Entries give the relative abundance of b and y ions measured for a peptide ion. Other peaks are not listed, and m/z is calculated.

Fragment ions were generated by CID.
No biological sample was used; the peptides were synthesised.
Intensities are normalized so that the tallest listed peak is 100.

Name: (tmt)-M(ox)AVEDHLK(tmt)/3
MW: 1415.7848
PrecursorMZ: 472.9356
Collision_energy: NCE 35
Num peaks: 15
313.713 51 y3(2+)
371.226 53 y4(2+)
376.276 100 y1
377.206 17 b1
435.748 3 y5(2+)
448.243 4 b2
464.723 8 b6(2+)
489.360 95 y2
520.801 19 y7(2+)
547.311 6 b3
626.419 4 y3
676.354 26 b4
741.446 1 y4
791.381 34 b5
928.440 3 b6

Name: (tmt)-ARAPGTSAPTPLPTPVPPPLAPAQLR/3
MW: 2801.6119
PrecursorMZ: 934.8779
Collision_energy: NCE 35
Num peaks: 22
678.904 1 y13(2+)
783.972 2 y15(2+)
822.967 3 b15(2+)
921.028 1 b17(2+)
969.554 1 b18(2+)
1059.631 100 y10
1061.107 45 y21(2+)
1089.618 1 y22(2+)
1110.141 3 b21(2+)
1139.637 24 b10
1158.699 4 y11
1194.186 1 b23(2+)
1251.713 3 y25(2+)
1255.752 31 y12
1258.215 3 b24(2+)
1314.757 2 b25(2+)
1349.774 43 b12
1356.800 3 y13
1453.853 25 y14
1547.874 11 b14
1663.989 2 y16
1743.995 26 b16

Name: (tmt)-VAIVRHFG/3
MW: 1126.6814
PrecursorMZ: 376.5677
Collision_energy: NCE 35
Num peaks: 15
180.587 3 y3(2+)
223.108 21 y2
308.172 5 y5(2+)
329.239 2 b1
360.167 2 y3
364.714 2 y6(2+)
384.768 18 b5(2+)
400.276 15 b2
453.298 100 b6(2+)
513.360 11 b3
516.268 7 y4
526.832 1 b7(2+)
612.428 2 b4
615.336 7 y5
768.529 4 b5

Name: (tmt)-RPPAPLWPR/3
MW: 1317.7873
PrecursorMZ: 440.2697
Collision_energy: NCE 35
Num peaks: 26
175.119 12 y1
193.639 3 b1(2+)
229.629 6 y3(2+)
242.166 2 b2(2+)
272.172 8 y2
290.692 3 b3(2+)
326.211 20 b4(2+)
334.698 26 y5(2+)
370.216 5 y6(2+)
374.737 8 b5(2+)
386.271 7 b1
418.742 11 y7(2+)
458.251 23 y3
467.269 22 y8(2+)
483.324 5 b2
524.319 100 b7(2+)
571.335 15 y4
572.845 14 b8(2+)
580.377 10 b3
651.414 6 b4
668.388 61 y5
739.425 3 y6
836.478 1 y7
861.551 5 b6
933.531 5 y8
1047.630 1 b7

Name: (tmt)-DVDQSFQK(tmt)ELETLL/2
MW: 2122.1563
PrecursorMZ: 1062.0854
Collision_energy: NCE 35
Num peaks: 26
345.197 11 b1
346.234 1 y3
444.266 6 b2
559.292 69 b3
687.351 10 b4
703.888 21 b8(2+)
768.409 76 b9(2+)
774.383 8 b5
824.951 62 b10(2+)
889.472 100 b11(2+)
889.991 73 y13(2+)
921.452 9 b6
939.996 82 b12(2+)
996.538 46 b13(2+)
1049.510 3 b7
1074.661 9 y7
1202.719 7 y8
1349.788 6 y9
1406.768 5 b8
1436.820 8 y10
1535.811 4 b9
1564.878 27 y11
1648.895 3 b10
1679.905 5 y12
1777.937 1 b11
1778.974 6 y13

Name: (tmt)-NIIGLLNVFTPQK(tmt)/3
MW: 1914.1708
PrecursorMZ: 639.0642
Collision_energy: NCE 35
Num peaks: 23
301.197 35 y3(2+)
344.213 1 b1
351.721 11 y4(2+)
376.276 12 y1
425.255 6 y5(2+)
457.297 4 b2
474.789 7 y6(2+)
504.334 15 y2
531.811 3 y7(2+)
570.381 4 b3
588.353 3 y8(2+)
601.387 100 y3
627.403 35 b4
673.406 1 y10(2+)
702.435 28 y4
740.487 15 b5
849.503 29 y5
853.571 10 b6
967.614 14 b7
1062.615 1 y7
1066.682 15 b8
1213.751 3 b9
1314.798 6 b10

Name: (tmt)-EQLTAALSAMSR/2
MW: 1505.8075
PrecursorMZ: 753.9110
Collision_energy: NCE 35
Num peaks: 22
262.151 2 y2
359.213 5 b1
393.191 4 y3
464.229 10 y4
487.271 100 b2
510.779 2 y10(2+)
551.261 20 y5
574.808 2 y11(2+)
600.355 41 b3
664.345 20 y6
701.403 34 b4
735.382 28 y7
772.440 45 b5
806.419 34 y8
843.477 83 b6
907.467 60 y9
956.561 45 b7
1020.551 75 y10
1043.593 21 b8
1114.631 9 b9
1245.671 10 b10
1332.703 19 b11

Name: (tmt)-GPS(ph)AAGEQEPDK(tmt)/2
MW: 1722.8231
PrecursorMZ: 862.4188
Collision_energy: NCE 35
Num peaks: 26
287.192 8 b1
376.276 97 y1
384.244 2 b2
491.303 1 y2
551.243 7 b3
551.783 1 y8(2+)
587.301 3 y9(2+)
588.355 100 y3
622.280 3 b4
670.800 11 y10(2+)
693.317 23 b5
717.398 16 y4
719.327 4 y11(2+)
750.339 7 b6
845.457 25 y5
879.381 12 b7
974.499 8 y6
1007.440 10 b8
1031.521 40 y7
1102.558 26 y8
1136.482 54 b9
1173.595 62 y9
1233.535 2 b10
1340.593 4 y10
1348.562 43 b11
1437.646 3 y11

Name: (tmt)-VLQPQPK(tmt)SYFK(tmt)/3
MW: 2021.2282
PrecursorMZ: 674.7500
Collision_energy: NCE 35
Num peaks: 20
329.239 20 b1
376.276 18 y1
442.323 29 b2
523.344 10 y2
570.381 69 b3
614.379 100 y6(2+)
625.405 24 b7(2+)
667.434 4 b4
678.408 1 y7(2+)
686.407 7 y3
726.934 88 y8(2+)
750.453 12 b9(2+)
773.440 14 y4
790.964 10 y9(2+)
795.493 17 b5
823.987 11 b10(2+)
847.506 57 y10(2+)
1130.697 2 y5
1227.750 15 y6
1452.861 4 y8

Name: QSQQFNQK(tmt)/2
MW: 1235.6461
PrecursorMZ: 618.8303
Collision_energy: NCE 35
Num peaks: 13
344.156 9 b3
376.276 100 y1
383.226 4 y4(2+)
447.256 19 y5(2+)
472.215 7 b4
504.334 47 y2
511.285 32 y6(2+)
554.801 16 y7(2+)
733.326 9 b6
765.446 42 y4
861.385 9 b7
893.504 14 y5
1021.563 2 y6

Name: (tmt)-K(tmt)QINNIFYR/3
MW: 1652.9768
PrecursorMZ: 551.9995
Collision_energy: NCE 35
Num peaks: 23
175.119 15 y1
294.218 16 b1(2+)
338.182 5 y2
358.247 39 b2(2+)
414.789 28 b3(2+)
471.810 36 b4(2+)
485.251 13 y3
528.832 80 b5(2+)
534.285 3 y8(2+)
585.374 92 b6(2+)
587.428 6 b1
598.335 10 y4
658.908 100 b7(2+)
712.378 31 y5
715.487 2 b2
740.440 47 b8(2+)
826.421 30 y6
828.571 3 b3
939.505 9 y7
942.614 1 b4
1056.657 1 b5
1067.563 11 y8
1169.741 1 b6